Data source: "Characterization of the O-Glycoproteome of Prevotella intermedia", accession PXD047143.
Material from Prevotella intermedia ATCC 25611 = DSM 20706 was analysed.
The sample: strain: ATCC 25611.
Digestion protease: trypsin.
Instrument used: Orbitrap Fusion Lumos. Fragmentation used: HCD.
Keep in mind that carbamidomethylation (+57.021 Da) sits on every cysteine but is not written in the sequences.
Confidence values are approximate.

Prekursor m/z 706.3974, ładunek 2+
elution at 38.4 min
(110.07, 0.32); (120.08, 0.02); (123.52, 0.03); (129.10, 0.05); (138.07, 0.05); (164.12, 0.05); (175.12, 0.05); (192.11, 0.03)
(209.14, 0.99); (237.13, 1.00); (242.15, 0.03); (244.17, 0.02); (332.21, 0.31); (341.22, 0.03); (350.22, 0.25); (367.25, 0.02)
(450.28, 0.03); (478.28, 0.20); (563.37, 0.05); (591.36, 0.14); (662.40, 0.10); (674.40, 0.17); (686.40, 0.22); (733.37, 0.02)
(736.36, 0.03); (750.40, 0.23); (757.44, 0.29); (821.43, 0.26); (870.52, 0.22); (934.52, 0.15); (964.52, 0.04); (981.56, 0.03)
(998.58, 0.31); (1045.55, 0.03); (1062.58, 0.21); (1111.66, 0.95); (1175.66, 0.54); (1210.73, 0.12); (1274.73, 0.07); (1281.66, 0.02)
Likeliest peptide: HVIQIAPLAFM[Oxidation]R, probability 99%
Modified residues: oxidation on M11
Calculated monoisotopic mass: 1410.7806 Da
Precursor error: -0.2 ppm
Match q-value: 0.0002
Neutral mass: 1410.780 Da
Annotated peaks: 237.13 [b2] | 209.14 [a2] | 1111.66 [y10-CH4SO] | 1175.66 [y10] | 110.07 [imm. H] | 332.21 [b3-H2O] | 998.58 [y9-CH4SO] | 757.44 [y7-CH4SO] | 821.43 [y7] | 350.22 [b3] | 750.40 [y6] | 870.52 [y8-CH4SO] | 686.40 [y6-CH4SO] | 1062.58 [y9] | 478.28 [b4] | 674.40 [prec-CH4SO^2] | 934.52 [y8] | 591.36 [b5] | 1210.73 [y11-CH4SO] | 662.40 [b6] | 1274.73 [y11] | 563.37 [a5] | 175.12 [y1] | 242.15 [internal IQ] | 341.22 [internal VIQ] | 1045.55 [y9-NH3] | 450.28 [a4] | 733.37 [y6-NH3] | 120.08 [imm. F]